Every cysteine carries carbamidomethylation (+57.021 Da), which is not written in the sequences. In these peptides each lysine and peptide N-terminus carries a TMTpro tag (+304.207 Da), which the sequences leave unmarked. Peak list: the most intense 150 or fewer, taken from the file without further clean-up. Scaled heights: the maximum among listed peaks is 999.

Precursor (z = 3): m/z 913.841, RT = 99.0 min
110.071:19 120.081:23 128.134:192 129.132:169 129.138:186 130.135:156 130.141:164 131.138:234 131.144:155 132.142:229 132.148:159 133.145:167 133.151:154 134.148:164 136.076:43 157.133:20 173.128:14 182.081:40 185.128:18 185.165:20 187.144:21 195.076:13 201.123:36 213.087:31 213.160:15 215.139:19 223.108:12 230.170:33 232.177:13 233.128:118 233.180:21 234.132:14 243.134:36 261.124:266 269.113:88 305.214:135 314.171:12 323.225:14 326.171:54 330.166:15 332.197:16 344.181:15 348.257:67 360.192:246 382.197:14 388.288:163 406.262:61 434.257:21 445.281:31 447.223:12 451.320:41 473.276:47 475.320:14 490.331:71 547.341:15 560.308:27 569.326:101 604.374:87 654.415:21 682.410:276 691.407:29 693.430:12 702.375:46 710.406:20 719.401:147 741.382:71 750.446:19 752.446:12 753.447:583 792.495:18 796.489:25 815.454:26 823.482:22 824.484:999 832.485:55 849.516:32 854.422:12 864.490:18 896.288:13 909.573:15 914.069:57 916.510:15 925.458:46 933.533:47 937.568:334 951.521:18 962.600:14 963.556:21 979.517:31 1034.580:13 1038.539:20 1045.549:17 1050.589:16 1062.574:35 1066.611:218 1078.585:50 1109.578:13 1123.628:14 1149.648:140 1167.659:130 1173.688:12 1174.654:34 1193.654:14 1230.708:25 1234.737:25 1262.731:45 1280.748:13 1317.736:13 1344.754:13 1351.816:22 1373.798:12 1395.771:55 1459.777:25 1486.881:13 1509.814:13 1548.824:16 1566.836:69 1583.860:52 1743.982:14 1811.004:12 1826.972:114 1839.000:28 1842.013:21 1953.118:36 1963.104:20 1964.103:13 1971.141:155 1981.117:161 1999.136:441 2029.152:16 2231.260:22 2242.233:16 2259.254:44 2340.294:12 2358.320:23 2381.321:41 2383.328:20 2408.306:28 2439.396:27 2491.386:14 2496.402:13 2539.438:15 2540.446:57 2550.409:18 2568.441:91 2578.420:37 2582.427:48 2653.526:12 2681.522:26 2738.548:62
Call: TYLAALETLDNGKPYVISY (almost certain)
Elemental formula: C115[13C]14H201N23[15N]4O37; Theoretical neutral mass: 2738.5028 Da; Intensity explained: 79%; Bond coverage: 17 of 18; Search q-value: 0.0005; Precursor neutral mass: 2738.501 Da; Order not fixed by the main ion series: P14-Y15
Peak assignments:
- y1, 182.081
- y2, 269.113
- y3, 382.197
- y6, 741.382
- y7, 1173.688
- y8, 1230.708
- y9, 1344.754
- y10, 1459.777
- b1, 406.262
- b2, 569.326
- b3, 682.410
- b4, 753.447
- b5, 824.484
- b6, 937.568
- b7, 1066.611
- b8, 1167.659
- b9, 1280.748
- b10, 1395.771
- b11, 1509.814
- b12, 1566.836
- b13, 1999.136
- b15, 2259.254
- b16, 2358.320
- b8-H2O, 1149.648
- b9-H2O, 1262.731
- b12-H2O, 1548.824
- b13-H2O, 1981.117
- b15-NH3, 2242.233
- b16-H2O, 2340.294
- b18-H2O, 2540.446
- a3, 654.415
- a5, 796.489
- a6, 909.573
- a13, 1971.141
- a15, 2231.260
- int. LA-CO, 157.133
- int. IS-CO, 173.128
- int. LA, 185.128
- int. VI-CO, 185.165
- int. TL-CO, 187.144
- int. IS, 201.123
- int. VI, 213.160
- int. TL, 215.139
- int. PY-CO, 233.128
- int. LE, 243.134
- int. PY, 261.124
- int. ALE, 314.171
- int. LET-H2O, 326.171
- int. TLD, 330.166
- int. LET, 344.181
- int. PYV, 360.192
- int. PYVI, 473.276
- int. GK, 490.331
- int. PYVIS, 560.308
- int. NGK, 604.374
- int. KPY, 693.430
- int. DNGK, 719.401
- int. GKPY, 750.446
- int. KPYV, 792.495
- imm Y, 136.076
- whole tag, 305.214
- reporter ion, 128.134
- reporter ion, 129.132
- reporter ion, 129.138
- reporter ion, 130.135
- reporter ion, 130.141
- reporter ion, 131.138
- reporter ion, 131.144
- reporter ion, 132.142
- reporter ion, 132.148
- reporter ion, 133.145
- reporter ion, 133.151
- reporter ion, 134.148
- int. PY-CO M+1, 234.132

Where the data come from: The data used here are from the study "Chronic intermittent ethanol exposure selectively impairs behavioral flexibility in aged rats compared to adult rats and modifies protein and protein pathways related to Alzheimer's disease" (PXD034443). Species sampled: Rattus norvegicus. The sample: material: hippocampus; time: aged (70 weeks old at start); tmt mix: ethanol gavage and water gavage rats; fraction: 10. Cleaved with trypsin. Run on Q Exactive HF.